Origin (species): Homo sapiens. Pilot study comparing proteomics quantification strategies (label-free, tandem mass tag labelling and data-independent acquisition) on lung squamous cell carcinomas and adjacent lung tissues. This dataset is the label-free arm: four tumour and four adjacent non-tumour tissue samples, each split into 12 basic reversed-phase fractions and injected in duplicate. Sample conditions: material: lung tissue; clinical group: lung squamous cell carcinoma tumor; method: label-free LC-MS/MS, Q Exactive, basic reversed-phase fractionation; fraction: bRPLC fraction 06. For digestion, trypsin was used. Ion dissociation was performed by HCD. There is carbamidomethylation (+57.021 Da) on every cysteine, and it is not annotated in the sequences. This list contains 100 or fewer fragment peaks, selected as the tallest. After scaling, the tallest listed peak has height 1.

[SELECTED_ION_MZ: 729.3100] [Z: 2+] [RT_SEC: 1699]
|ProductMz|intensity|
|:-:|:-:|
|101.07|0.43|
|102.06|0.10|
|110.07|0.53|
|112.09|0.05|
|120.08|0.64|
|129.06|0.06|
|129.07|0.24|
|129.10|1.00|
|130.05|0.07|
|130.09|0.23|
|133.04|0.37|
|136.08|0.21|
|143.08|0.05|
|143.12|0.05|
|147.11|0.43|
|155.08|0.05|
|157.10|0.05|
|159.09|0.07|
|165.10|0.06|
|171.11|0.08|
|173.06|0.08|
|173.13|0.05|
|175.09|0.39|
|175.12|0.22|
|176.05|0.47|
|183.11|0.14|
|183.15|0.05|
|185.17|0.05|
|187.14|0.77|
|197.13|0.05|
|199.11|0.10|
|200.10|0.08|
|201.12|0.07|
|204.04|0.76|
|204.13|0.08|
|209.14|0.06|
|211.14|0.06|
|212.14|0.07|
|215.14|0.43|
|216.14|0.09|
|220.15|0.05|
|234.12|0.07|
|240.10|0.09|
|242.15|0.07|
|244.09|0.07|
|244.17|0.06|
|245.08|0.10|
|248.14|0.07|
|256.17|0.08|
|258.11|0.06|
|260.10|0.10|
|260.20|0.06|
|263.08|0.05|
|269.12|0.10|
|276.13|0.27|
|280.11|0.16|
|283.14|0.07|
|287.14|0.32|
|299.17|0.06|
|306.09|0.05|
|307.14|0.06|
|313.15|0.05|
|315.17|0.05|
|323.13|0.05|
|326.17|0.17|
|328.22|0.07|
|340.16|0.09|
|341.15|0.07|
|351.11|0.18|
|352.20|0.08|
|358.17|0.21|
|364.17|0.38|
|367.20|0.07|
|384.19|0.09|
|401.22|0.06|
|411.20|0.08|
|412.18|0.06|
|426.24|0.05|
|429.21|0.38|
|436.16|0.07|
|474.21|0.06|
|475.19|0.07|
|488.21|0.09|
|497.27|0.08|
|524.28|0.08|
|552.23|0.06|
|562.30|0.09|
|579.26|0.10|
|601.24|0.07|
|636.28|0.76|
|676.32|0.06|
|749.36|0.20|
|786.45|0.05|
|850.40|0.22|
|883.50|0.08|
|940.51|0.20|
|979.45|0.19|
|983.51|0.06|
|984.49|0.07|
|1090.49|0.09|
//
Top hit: (carb)-CFQETIGSQCGK
Posterior probability: 99%
Chemical formula: C58H92N18O22S2 | Calculated monoisotopic mass: 1456.6075 Da | Error: -1.4 ppm | Intensity explained: 41% | Protein match: Latent-transforming growth factor beta-binding protein 1 (LTBP1, Q14766) | Taxon: Homo sapiens | Measured neutral mass: 1456.605 Da
Ions assigned: y1-H2O = 129.10, y6 = 636.28, b1 = 204.04, imm F = 120.08, a1 = 176.05, y1 = 147.11, imm Q = 101.07, y3 = 364.17, imm C(cam) = 133.04, y1-NH3 = 130.09, y7 = 749.36, y9 = 979.45, b2 = 351.11, imm E = 102.06, y5 = 579.26, y10-NH3 = 1090.49, y2 = 204.13, y4-H2O = 474.21